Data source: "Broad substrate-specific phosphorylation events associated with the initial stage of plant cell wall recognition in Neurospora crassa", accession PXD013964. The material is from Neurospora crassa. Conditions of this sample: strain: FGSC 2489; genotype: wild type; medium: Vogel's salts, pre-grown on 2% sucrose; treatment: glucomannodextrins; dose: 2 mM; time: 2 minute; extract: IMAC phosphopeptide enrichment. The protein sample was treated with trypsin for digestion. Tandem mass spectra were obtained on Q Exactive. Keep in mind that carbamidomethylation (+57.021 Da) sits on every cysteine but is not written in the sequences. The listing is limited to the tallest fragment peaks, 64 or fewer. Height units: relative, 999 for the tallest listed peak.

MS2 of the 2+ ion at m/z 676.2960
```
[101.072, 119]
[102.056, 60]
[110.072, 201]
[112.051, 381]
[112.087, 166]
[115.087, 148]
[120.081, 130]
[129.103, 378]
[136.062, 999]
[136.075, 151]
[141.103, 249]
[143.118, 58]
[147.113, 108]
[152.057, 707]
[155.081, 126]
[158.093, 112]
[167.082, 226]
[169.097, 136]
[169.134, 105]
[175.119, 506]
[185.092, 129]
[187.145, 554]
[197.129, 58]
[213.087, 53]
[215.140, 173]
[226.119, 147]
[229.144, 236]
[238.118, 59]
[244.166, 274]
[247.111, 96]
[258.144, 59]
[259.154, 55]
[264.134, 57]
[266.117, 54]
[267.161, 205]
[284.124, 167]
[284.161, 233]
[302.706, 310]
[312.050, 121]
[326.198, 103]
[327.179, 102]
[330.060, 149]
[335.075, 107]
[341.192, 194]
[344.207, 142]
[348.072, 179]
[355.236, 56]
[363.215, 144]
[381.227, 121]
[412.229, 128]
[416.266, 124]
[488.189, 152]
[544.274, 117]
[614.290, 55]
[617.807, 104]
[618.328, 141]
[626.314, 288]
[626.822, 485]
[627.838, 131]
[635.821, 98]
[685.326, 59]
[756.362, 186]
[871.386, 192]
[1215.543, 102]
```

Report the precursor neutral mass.
The expression (m/z − 1.00728) × 2 evaluates to 1350.577 Da.

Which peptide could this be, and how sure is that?
TLS(+79.97)VDAASDAHGK
ID confidence: very likely
Alternative assignments: T(+79.97)LSVDAASDAHGK [long shot]
The peaks do not settle the modification site.

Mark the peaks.
y1 = 147.113 | y3 = 341.192 | y4 = 412.229 | y6 = 614.290 | y7 = 685.326 | y8 = 756.362 | y9 = 871.386 | b2 = 215.140 | y1-H2O = 129.103 | b2-H2O = 197.129 | b3-H3PO4 = 284.161 | a2 = 187.145 | imm. H = 110.072

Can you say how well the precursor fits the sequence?
The theoretical value, m/z 676.2981, yields a relative error of -3.1 ppm.